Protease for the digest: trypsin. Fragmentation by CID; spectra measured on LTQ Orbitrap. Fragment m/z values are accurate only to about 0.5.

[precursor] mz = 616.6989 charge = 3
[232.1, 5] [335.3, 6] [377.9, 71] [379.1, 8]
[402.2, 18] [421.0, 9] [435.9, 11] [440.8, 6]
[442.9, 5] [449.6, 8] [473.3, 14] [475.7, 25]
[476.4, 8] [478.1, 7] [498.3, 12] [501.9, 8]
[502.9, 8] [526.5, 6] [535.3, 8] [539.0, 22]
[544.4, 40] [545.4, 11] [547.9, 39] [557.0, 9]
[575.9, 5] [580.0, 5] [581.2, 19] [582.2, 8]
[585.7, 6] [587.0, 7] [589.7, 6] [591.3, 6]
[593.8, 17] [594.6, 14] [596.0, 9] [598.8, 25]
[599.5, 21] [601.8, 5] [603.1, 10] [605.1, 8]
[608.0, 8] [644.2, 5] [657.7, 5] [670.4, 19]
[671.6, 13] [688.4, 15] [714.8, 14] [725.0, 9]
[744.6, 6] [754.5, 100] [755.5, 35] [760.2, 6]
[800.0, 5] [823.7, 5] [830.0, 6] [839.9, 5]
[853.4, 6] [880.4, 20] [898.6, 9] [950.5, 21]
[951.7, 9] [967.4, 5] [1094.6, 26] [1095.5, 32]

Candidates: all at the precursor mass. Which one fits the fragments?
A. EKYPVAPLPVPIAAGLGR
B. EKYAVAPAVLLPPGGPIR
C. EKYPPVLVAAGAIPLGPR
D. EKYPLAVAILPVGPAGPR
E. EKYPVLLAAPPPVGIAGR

EKYPVAPLPVPIAAGLGR, choice A. Totals of matched b and y ions: 20 for A, 7 for B, 6 for C, 5 for D and 7 for E.

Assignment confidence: confident
Peak annotations: y2 at 232.1 | y8^2+ at 377.9 | y4 at 402.2 | y5 at 473.3 | y10^2+ at 475.7 | b9^2+ at 498.3 | b10-H2O^2+ at 539.0 | y6 at 544.4 | y6 13C at 545.4 | b10^2+ at 547.9 | y12^2+ at 581.2 | b6-H2O at 670.4 | b6 at 688.4 | y15^2+ or b14-H2O^2+ at 714.8 | y8 at 754.5 | y8 13C at 755.5 | b16-H2O^2+ at 800.0 | y9 at 853.4 | b8-H2O at 880.4 | b8 at 898.6 | y10 at 950.5 | y10 13C at 951.7 | b10 at 1094.6